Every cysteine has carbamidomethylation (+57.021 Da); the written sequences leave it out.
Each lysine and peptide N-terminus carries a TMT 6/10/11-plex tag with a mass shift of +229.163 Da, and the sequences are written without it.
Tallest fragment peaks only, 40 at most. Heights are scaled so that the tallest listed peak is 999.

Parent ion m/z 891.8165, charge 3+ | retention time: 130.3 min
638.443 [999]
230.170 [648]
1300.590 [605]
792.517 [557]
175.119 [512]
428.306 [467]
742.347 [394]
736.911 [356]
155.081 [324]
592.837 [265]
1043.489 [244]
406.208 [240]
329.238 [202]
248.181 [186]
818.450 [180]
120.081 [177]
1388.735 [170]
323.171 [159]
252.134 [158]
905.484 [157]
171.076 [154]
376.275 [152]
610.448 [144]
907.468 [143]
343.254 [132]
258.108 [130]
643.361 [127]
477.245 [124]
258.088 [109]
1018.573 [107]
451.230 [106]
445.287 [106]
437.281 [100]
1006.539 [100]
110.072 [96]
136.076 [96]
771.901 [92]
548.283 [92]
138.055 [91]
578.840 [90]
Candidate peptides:
1) KENAPGETPCLLSPALFQSR	highly likely
Mods: only the fixed ones
Molecular formula: C112[13C]8H195N29[15N]2O35S
Error: -3.2 ppm
Matched intensity: 26%
Cleavages seen: 7 of 19
Source protein: Protein-associating with the carboxyl-terminal domain of ezrin (Scyl3, Q9DBQ7)
Taxon: Mus musculus
Stretches of unproven order: K1-E7, P9-C10, P14-S19
Matched peaks: imm F (120.08) | y1+ (175.12) | tag ion (230.17) | b7++ (592.84) | b8++ (643.36) | b10++ (771.90) | y7+ (818.45) | y8+ (905.48) | y9+ (1018.57) | y12+ (1388.74)

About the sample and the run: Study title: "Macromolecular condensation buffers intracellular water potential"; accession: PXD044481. The sample under study is from Mus musculus. Sample details: material: primary lung fibroblasts; tmt channels: control, hypoosmotic, hyperosmotic, low temperature, high temperature (duplicates) mixed in one run. Digestion: trypsin. Setup: Q Exactive, HCD.